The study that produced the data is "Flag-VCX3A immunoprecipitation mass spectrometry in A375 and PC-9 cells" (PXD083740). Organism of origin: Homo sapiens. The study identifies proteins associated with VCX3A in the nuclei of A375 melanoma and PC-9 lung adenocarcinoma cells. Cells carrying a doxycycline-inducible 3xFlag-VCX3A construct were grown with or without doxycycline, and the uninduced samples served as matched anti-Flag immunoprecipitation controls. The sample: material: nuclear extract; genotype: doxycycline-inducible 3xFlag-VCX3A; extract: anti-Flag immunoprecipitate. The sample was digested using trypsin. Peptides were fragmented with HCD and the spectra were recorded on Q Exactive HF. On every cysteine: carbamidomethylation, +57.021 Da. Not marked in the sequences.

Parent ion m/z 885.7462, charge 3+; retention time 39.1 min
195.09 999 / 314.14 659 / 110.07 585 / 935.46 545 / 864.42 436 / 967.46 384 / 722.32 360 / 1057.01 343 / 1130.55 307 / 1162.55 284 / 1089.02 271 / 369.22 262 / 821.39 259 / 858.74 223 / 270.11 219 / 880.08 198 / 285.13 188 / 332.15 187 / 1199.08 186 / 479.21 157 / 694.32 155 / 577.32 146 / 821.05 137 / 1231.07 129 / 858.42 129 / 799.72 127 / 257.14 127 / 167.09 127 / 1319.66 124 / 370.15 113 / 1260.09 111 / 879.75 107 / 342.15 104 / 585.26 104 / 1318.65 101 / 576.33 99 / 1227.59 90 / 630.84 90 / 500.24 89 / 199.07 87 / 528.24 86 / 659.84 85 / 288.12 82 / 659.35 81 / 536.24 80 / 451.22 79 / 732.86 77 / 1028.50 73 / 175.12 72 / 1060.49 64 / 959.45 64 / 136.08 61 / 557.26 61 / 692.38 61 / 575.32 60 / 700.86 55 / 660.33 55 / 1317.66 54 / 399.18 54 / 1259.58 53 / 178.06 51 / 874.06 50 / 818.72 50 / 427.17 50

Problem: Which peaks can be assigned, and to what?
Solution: 110.07 [immonium H]; 167.09 [a2]; 175.12 [y1]; 195.09 [b2]; 257.14 [int(HF-CO)]; 285.13 [int(HF)]; 314.14 [b3-H2O]; 332.15 [b3]; 342.15 [int(GHF)]; 369.22 [y3]; 399.18 [int(GHFG)]; 479.21 [b4]; 528.24 [int(HFGW)]; 536.24 [b5]; 630.84 [y11(2+)]; 659.35 [y12(2+)]; 692.38 [y6-NH3]; 694.32 [a6]; 700.86 [y13-CH4SO(2+)]; 722.32 [b6]; 732.86 [y13(2+)]; 821.05 [y21(3+)]; 821.39 [y21(3+) isotope]; 864.42 [prec-CH4SO(3+)]; 879.75 [prec-H2O(3+)]; 880.08 [prec-NH3(3+)]; 935.46 [y17-CH4SO(2+)]; 967.46 [y17(2+)]; 1028.50 [y18-CH4SO(2+)]; 1057.01 [y19-CH4SO(2+)]; 1060.49 [y18(2+)]; 1089.02 [y19(2+)]; 1130.55 [y20-CH4SO(2+)]; 1162.55 [y20(2+)]; 1227.59 [y22-CH4SO(2+)]; 1231.07 [y21(2+)]; 1259.58 [y22(2+)]; 1260.09 [y22(2+) isotope]; 1317.66 [y12]

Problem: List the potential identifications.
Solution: HGHFGWPGWEM[Oxidation]GPPGNWSPRPPR
Certainty: very high
Also possible: none found